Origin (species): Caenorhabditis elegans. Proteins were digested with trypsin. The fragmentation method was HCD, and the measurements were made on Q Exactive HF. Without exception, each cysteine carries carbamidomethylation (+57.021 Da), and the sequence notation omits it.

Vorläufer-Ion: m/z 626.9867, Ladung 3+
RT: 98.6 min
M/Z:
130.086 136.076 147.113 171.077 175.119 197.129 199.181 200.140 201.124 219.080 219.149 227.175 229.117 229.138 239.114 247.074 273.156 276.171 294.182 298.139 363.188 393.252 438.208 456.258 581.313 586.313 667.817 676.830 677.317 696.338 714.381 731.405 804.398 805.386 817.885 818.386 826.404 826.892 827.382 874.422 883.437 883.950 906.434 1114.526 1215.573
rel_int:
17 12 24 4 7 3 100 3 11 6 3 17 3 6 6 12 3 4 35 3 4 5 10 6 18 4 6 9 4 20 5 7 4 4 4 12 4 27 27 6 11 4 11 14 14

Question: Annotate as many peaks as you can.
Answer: y1 at 147.113; y2 at 294.182; y3 at 393.252; y3^2 at 197.129; y5 at 581.313; y6 at 696.338; y7 at 827.382; y10 at 1114.526; y11 at 1215.573; y12^2 at 676.830; y16^2 at 826.892; y17^2 at 883.437; b2 at 227.175; y1-17 at 130.086; y2-18 at 276.171; y12-18^2 at 667.817; y16-18^2 at 817.885; y16-17^2 at 818.386; y17-18^2 at 874.422; a2 at 199.181; int. TV at 201.124; int. MN(+0.98)-28 at 219.080; int. HT at 239.114; int. MN(+0.98) at 247.074

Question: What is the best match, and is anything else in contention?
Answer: IIGSGVHTSTVMN(+0.98)GMVFK (firm, 99%)